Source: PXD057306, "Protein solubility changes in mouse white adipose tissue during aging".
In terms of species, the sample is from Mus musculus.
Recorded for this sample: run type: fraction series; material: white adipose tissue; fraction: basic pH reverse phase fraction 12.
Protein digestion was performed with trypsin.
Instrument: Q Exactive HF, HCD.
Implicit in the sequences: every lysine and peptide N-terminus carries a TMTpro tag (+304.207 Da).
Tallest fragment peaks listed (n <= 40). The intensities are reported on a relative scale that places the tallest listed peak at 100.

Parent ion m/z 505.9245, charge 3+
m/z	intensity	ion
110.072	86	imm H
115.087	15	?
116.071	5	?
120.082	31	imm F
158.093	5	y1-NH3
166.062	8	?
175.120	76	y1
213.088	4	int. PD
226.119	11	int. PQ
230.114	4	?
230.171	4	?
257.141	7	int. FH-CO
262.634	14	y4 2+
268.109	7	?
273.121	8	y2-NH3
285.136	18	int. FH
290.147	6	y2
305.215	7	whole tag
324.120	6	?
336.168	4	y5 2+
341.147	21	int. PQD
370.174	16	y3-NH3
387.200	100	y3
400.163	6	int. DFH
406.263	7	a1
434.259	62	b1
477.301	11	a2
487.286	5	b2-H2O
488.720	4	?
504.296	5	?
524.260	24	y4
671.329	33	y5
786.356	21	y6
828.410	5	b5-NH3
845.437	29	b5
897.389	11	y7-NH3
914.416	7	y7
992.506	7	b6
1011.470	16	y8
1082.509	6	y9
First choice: EAPQDFHPDR
Probability: 99%
Modified residues: only the fixed ones | Molecular formula: C60[13C]7H99N17[15N]2O21 | Precursor mass error: +5.2 ppm | Explained intensity: 92% | Bonds covered: 9 of 9 | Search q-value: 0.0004 | From protein: Filamin-A (Flna, Q8BTM8) | Protein positions: 665-674 | Precursor neutral mass: 1514.752 Da | Residues whose order the peaks leave open: none